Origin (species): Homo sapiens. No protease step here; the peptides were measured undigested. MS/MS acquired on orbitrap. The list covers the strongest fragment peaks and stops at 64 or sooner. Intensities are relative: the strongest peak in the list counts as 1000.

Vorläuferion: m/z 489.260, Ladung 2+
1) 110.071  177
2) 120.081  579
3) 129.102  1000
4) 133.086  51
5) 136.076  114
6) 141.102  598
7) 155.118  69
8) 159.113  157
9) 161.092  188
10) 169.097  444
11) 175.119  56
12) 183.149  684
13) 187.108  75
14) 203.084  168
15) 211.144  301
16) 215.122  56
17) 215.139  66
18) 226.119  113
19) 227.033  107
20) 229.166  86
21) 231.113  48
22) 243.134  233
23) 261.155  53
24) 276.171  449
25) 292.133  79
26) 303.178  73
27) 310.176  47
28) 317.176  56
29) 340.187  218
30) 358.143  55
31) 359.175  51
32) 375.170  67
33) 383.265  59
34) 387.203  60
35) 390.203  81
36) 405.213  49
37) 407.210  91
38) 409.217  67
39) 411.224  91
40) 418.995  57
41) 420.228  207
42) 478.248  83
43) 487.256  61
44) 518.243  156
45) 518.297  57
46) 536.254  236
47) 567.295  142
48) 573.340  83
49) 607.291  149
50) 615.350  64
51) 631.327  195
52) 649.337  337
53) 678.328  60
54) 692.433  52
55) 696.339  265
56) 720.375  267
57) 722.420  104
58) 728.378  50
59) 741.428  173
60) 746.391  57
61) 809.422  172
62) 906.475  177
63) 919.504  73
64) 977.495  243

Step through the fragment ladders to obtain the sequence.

Precursor m/z 489.260 at 2+ works out to 976.505 Da neutral mass.

y ladder, starting at 19.018 for water plus a proton, read from the C-terminus:
y2 161.092: +142.074 = perhaps A + A
y3 292.133: +131.041 = M
y4 420.228: +128.095 = K
y5 567.295: +147.067 = F
y6 696.339: +129.044 = E
y7 809.422: +113.083 = L/I
y8 906.475: +97.053 = P
The last y ion falls 71.04 short of MH+, which corresponds to A

The b ions, taken from the N-terminus, build up from a proton (1.007):
b2 169.097: +168.090 = possibly A + P
b4 411.224: +242.127 = possibly E + L/I, or K + N

So far the sequence reads APLEFKM{142.074}, with masses in place of the unread parts. L is written for L/I.

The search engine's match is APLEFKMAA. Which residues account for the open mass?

142.074: AA, 142.074 by calculation
Peptide mass: 976.505 Da (calculated).

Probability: 99%
Fragment assignments:
120.08	imm F
141.10	a2
161.09	y2
169.10	b2
292.13	y3
340.19	internal-PLE
390.20	internal-LEF
405.21	y7^2
407.21	internal-FKM
409.22	b7^2
411.22	b4
420.23	y4
478.25	internal-FKMA
487.26	internal-PLEF
518.30	internal-LEFK
536.25	internal-EFKM
567.30	y5
615.35	internal-PLEFK
678.33	y6-H2O
696.34	y6
746.39	internal-PLEFKM
809.42	y7
906.48	y8